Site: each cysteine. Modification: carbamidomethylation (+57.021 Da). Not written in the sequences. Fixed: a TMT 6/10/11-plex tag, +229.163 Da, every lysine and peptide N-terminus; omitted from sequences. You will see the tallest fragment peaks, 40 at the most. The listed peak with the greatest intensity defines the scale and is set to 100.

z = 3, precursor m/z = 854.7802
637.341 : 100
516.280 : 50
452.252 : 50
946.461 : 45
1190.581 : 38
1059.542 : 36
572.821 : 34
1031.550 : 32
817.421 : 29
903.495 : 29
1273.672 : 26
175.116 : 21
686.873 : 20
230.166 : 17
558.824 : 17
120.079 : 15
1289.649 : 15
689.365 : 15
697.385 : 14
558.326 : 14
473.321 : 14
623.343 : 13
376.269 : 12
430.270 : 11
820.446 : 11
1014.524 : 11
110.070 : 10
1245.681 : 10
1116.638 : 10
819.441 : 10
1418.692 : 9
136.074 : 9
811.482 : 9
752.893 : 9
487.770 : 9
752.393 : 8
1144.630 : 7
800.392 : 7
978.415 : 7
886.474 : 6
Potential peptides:
  RSTITDAGLEVMLEQMQGVVR 0.99
Modifications: only the fixed ones
Precursor error: -12.5 ppm
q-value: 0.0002
From protein: F-box/LRR-repeat protein 16 (Fbxl16, A2RT62)
Location: 202-222
Species: Mus musculus
Neutral mass: 2561.319 Da
Labelled peaks: [(637.341, "b10^2+"), (516.280, "b8^2+"), (452.252, "b6^2+"), (946.461, "y8"), (1190.581, "y10"), (1059.542, "y9"), (572.821, "b9^2+"), (1031.550, "b8"), (817.421, "y7"), (903.495, "b6"), (1273.672, "b10"), (175.116, "y1"), (686.873, "b11^2+"), (230.166, "intact tag"), (1289.649, "y11"), (689.365, "y6"), (558.326, "y5"), (430.270, "y4"), (1014.524, "b8-NH3"), (1245.681, "a10"), (1116.638, "a9"), (1418.692, "y12"), (752.893, "b12^2+ iso1"), (487.770, "b7^2+"), (752.393, "b12^2+"), (1144.630, "b9"), (800.392, "y7-NH3"), (886.474, "b6-NH3")]

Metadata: Origin (species): Mus musculus. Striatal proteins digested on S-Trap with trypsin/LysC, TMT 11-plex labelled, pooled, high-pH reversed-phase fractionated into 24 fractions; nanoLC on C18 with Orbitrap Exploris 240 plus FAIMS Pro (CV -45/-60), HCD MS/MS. Digestion of the proteins employed trypsin. Measured on Orbitrap Exploris 240 (HCD).